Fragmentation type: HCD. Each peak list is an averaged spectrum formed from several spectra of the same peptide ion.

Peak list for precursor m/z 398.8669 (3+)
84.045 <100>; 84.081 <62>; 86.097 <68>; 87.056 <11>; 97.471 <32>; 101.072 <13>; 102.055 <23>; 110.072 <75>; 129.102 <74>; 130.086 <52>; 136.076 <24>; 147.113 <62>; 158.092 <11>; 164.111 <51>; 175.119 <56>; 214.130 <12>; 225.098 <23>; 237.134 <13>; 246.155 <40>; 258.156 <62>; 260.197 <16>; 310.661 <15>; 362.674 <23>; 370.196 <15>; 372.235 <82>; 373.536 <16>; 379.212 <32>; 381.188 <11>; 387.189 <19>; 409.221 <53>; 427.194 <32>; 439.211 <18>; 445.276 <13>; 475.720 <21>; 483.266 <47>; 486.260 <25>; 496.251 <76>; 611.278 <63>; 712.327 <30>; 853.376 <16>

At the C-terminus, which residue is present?
Arginine (R)

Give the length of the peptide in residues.
Its length is 10 residues.

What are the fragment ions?
84.045: immonium Q-NH3
496.251: y_4
611.278: y_5
258.156: b_2
175.119: y_1
409.221: y_3
483.266: b_4
246.155: y_2
712.327: y_6
136.076: immonium Y
101.072: immonium Q
158.092: y_1-NH3

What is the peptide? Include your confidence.
  RTPQTN(deam)SYAR: 0.99

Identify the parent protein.
Protoporphyrinogen IX dehydrogenase [quinone] (hemG, P0ACB4), residues 97 to 106.

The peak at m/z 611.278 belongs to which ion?
Assignment for m/z 611.278: y_5, i.e. the last 5 residues (NSYAR), charge 1+.

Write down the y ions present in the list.
y1, y2, y3, y4, y5 and y6.